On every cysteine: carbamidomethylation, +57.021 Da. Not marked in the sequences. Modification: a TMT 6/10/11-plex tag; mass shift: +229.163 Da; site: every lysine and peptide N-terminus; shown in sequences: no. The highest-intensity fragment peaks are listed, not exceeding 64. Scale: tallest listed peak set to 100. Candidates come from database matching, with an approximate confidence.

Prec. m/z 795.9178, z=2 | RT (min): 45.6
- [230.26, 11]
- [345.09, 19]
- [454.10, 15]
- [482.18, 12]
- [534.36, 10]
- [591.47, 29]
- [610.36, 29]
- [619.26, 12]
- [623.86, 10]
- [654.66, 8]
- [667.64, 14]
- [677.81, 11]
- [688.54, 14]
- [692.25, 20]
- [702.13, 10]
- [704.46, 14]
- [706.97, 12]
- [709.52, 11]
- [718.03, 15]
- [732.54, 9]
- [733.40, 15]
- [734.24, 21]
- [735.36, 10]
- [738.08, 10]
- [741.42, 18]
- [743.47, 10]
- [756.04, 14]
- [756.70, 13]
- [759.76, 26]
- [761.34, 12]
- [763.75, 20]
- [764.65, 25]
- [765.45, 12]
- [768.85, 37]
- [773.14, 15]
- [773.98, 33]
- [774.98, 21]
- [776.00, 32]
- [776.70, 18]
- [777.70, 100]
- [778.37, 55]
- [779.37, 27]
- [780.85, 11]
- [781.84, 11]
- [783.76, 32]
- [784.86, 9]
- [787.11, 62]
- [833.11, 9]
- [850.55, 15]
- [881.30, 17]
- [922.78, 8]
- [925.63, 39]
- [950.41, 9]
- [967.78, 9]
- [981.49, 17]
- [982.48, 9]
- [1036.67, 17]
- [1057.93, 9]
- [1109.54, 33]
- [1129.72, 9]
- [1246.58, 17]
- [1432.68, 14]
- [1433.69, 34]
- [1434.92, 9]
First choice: DHQMASTGGTK
Assignment confidence: 99%
Modified residues: only the fixed ones | Chemical formula: C60[13C]8H113N17[15N]2O22S | Explained intensity: 27% | Cleavages seen: 7 of 10 | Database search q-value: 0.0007 | Neutral mass: 1589.821 Da | Order not fixed by the main ion series: A5-S6, G9-K11
Assignments:
* 345.09 = b1
* 454.10 = a2
* 482.18 = b2
* 534.36 = y3
* 591.47 = y4
* 610.36 = b3
* 623.86 = y10++
* 692.25 = y5
* 741.42 = b4
* 761.34 = y6-H2O
* 787.11 = prec-H2O++
* 850.55 = y7
* 881.30 = b6-H2O
* 981.49 = y8
* 1109.54 = y9
* 1246.58 = y10

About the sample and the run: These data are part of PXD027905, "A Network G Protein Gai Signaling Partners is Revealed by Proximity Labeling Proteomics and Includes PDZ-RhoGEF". Organism of origin: Homo sapiens. Enzymatic digestion was performed using trypsin. Fragmentation by CID; spectra measured on Orbitrap Fusion. Expect fragment mass errors of up to 0.5 m/z.